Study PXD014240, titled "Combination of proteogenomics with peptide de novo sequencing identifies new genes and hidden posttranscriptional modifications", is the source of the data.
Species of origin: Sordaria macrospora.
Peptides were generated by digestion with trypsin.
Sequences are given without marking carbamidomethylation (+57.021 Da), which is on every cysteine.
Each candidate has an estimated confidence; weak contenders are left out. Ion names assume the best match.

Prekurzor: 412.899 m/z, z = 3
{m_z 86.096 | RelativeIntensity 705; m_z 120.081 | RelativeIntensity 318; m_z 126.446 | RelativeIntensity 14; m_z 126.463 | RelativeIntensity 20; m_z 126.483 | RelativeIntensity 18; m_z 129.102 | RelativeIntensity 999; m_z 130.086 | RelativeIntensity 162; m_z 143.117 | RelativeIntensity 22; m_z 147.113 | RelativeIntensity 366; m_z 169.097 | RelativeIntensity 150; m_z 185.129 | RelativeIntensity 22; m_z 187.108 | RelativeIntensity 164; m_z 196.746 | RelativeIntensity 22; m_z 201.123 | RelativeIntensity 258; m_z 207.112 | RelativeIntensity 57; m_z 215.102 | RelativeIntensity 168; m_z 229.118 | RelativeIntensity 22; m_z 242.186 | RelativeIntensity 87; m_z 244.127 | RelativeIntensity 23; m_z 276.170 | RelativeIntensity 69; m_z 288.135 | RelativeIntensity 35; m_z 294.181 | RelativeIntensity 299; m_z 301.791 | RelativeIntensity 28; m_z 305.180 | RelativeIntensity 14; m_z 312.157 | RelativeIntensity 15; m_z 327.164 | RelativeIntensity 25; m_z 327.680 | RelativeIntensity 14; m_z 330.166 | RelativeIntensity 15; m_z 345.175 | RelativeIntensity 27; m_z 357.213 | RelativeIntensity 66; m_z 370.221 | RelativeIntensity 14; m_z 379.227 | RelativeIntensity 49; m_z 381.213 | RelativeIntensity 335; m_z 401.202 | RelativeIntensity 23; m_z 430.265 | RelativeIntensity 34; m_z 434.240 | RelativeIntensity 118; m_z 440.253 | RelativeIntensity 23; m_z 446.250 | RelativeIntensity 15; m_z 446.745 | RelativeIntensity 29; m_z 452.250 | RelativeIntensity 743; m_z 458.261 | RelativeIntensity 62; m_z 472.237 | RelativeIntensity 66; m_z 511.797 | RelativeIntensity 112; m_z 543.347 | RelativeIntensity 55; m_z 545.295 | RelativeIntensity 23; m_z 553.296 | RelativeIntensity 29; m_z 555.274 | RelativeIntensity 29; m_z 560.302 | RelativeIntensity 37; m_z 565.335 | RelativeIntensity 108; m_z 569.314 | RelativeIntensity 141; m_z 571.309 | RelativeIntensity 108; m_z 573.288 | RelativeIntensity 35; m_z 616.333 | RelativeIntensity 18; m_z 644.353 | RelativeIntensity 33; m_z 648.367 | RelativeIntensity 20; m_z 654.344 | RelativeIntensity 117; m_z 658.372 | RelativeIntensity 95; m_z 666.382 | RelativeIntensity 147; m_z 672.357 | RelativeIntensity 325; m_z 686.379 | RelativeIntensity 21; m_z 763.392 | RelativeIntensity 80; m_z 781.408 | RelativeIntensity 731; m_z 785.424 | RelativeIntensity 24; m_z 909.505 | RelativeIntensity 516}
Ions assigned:
- y1 +K, 147.113
- y2 +F, 294.181
- y3 +S, 381.213
- y4 +A, 452.250
- y5 +I, 565.335
- y6 +T, 666.382
- y7 +D, 781.408
- y8 +K, 909.505
- y9²⁺ +L, 511.797
- y10²⁺ +D, 569.314
- b2 +VD, 215.102
- b5 +LKD, 571.309
- b6 +T, 672.357
- y1-H2O, 129.102
- y1-NH3, 130.086
- y2-H2O, 276.170
- y4-H2O, 434.240
- y6-H2O, 648.367
- y7-H2O, 763.392
- y8-H2O²⁺, 446.250
- y8-NH3²⁺, 446.745
- y10-H2O²⁺, 560.302
- b5-H2O, 553.296
- b6-H2O, 654.344
- b6-H2O²⁺, 327.680
- a2, 187.108
- int. IA, 185.129
- int. DL-CO, 201.123
- int. DL, 229.118
- int. LK, 242.186
- int. KD, 244.127
- int. DTI-H2O, 312.157
- int. KDT-H2O, 327.164
- int. DTI, 330.166
- int. KDT, 345.175
- int. DLK, 357.213
- int. DTIA, 401.202
- int. LKDT, 458.261
- int. DLKD, 472.237
- imm. L/I, 86.096
- imm. F, 120.081
Peptide: VDLKDTIASFK, probability 99%
Modifications: none
Calculated mass: 1235.6762 Da
Explained intensity: 90%
Cleavages seen: 10 of 10
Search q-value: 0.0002
Termini: one end was not made by the enzyme